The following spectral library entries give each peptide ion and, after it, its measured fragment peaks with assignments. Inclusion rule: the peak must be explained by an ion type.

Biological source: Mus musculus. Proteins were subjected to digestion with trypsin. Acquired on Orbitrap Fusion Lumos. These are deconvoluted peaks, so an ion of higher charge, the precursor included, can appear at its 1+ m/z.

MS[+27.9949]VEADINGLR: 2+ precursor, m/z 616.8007
143.118	31	int. GL-CO
158.092	25	y1-NH3
171.113	30	int. GL
175.119	144	y1
187.109	29	int. S[+27.9949]V-CO
197.092	34	int. S[+27.9949]V-H2O
201.123	138	int. VE-CO
215.103	27	int. S[+27.9949]V
219.080	78	a2
229.118	112	int. VE
247.075	126	b2
328.198	32	y3-NH3
345.225	85	y3
346.144	24	b3
442.242	72	y4-NH3
459.269	172	y4
475.186	23	b4
555.329	23	y5-NH3
572.353	449	y5
687.380	467	y6
741.394	37	y7-NH3
758.416	999	y7
869.450	94	y8-H2O
870.433	26	y8-NH3
887.458	873	y8
986.526	302	y9
1083.538	146	y10-H2O
1084.523	25	y10-NH3
1101.553	416	y10
Assignment confidence: probable, 90%